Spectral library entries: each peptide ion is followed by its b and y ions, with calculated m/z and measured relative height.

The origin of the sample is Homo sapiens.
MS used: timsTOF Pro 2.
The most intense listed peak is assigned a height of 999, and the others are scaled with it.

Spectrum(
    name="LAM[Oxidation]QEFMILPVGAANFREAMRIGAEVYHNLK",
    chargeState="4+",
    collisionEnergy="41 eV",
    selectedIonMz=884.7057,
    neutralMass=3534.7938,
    msms=[(332.164, 878, "b3+"), (374.240, 970, "y3+"), (460.222, 578, "b4+"), (589.265, 785, "b5+"), (736.333, 999, "b6+"), (751.401, 549, "y13++"), (867.374, 635, "b7+"), (953.489, 450, "b17++"), (980.458, 350, "b8+"), (1024.528, 300, "y17++"), (1030.532, 378, "y9+"), (1093.542, 621, "b9+"), (1095.565, 407, "y19++"), (1124.076, 200, "y20++"), (1222.137, 528, "y22++"), (1335.221, 471, "y24++"), (1400.741, 478, "y25++")]
)

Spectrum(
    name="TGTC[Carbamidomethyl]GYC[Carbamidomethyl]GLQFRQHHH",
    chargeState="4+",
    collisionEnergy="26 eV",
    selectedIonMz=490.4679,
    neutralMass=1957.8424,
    msms=[(260.124, 482, "b3+"), (430.195, 49, "y3+"), (431.215, 595, "y6++"), (477.176, 521, "b5+"), (495.244, 546, "y7++"), (551.786, 604, "y8++"), (558.253, 439, "y4+"), (580.297, 551, "y9++"), (640.240, 521, "b6+"), (660.312, 999, "y10++"), (714.354, 390, "y5+"), (741.844, 341, "y11++"), (770.355, 697, "y12++"), (800.270, 263, "b7+"), (861.423, 210, "y6+"), (1102.565, 224, "y8+")]
)

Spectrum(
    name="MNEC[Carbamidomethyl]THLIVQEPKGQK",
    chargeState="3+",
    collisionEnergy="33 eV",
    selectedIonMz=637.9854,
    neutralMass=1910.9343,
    msms=[(246.091, 162, "b2+"), (375.133, 472, "b3+"), (387.139, 871, "b6++"), (460.288, 675, "y4+"), (513.801, 904, "y9++"), (557.341, 175, "y5+"), (686.383, 155, "y6+"), (689.396, 520, "y12++"), (769.411, 419, "y13++"), (814.442, 844, "y7+"), (833.933, 540, "y14++"), (886.355, 405, "b7+"), (890.954, 999, "y15++"), (913.510, 554, "y8+"), (1026.594, 155, "y9+")]
)

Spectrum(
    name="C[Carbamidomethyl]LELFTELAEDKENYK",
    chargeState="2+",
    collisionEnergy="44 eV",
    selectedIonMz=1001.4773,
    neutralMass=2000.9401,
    msms=[(274.122, 999, "b2+"), (310.176, 711, "y2+"), (403.165, 748, "b3+"), (424.219, 484, "y3+"), (516.249, 711, "b4+"), (553.262, 435, "y4+"), (663.317, 797, "b5+"), (681.357, 552, "y5+"), (796.384, 460, "y6+"), (925.426, 184, "y7+"), (996.463, 613, "y8+"), (1006.491, 527, "b8+"), (1077.529, 417, "b9+"), (1109.547, 447, "y9+"), (1238.590, 533, "y10+"), (1339.638, 582, "y11+"), (1486.706, 405, "y12+"), (1599.790, 355, "y13+")]
)

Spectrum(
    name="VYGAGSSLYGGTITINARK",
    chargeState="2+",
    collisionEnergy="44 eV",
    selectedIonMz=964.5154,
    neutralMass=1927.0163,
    msms=[(320.160, 674, "b3+"), (488.294, 762, "y4+"), (735.367, 784, "b8+"), (815.510, 266, "y7+"), (898.430, 592, "b9+"), (1030.600, 407, "y10+"), (1193.664, 385, "y11+"), (1306.748, 999, "y12+"), (1537.833, 555, "y15+")]
)

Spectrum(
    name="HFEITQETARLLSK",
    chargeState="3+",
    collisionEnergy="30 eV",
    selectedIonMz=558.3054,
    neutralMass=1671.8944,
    msms=[(285.135, 621, "b2+"), (347.229, 394, "y3+"), (378.687, 899, "b6++"), (414.177, 638, "b3+"), (460.313, 266, "y4+"), (527.261, 555, "b4+"), (529.251, 466, "b9++"), (573.828, 439, "y10++"), (607.302, 960, "b10++"), (628.309, 738, "b5+"), (630.370, 699, "y11++"), (663.844, 772, "b11++"), (687.451, 383, "y6+"), (694.891, 633, "y12++"), (720.386, 655, "b12++"), (756.367, 483, "b6+"), (763.902, 999, "b13++"), (768.425, 594, "y13++"), (788.499, 672, "y7+"), (885.410, 539, "b7+"), (917.541, 400, "y8+"), (1045.600, 744, "y9+"), (1146.648, 366, "y10+"), (1213.596, 355, "b10+"), (1326.680, 261, "b11+")]
)

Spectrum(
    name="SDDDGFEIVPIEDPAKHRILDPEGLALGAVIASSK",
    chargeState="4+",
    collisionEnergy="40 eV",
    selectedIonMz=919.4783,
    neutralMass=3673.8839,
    msms=[(318.093, 459, "b3+"), (321.177, 313, "y3+"), (392.214, 540, "y4+"), (423.258, 545, "y9++"), (433.120, 756, "b4+"), (458.777, 999, "y10++"), (490.142, 939, "b5+"), (505.298, 454, "y5+"), (515.319, 670, "y11++"), (604.366, 427, "y6+"), (637.210, 578, "b6+"), (656.877, 383, "y14++"), (675.404, 281, "y7+"), (732.425, 589, "y8+"), (766.253, 103, "b7+"), (845.509, 556, "y9+"), (879.337, 211, "b8+"), (916.546, 227, "y10+"), (978.405, 448, "b9+"), (1073.621, 383, "y21++"), (1086.652, 205, "y12+"), (1312.747, 178, "y14+"), (1349.250, 151, "y26++"), (1380.180, 572, "b25++"), (1415.698, 340, "b26++")]
)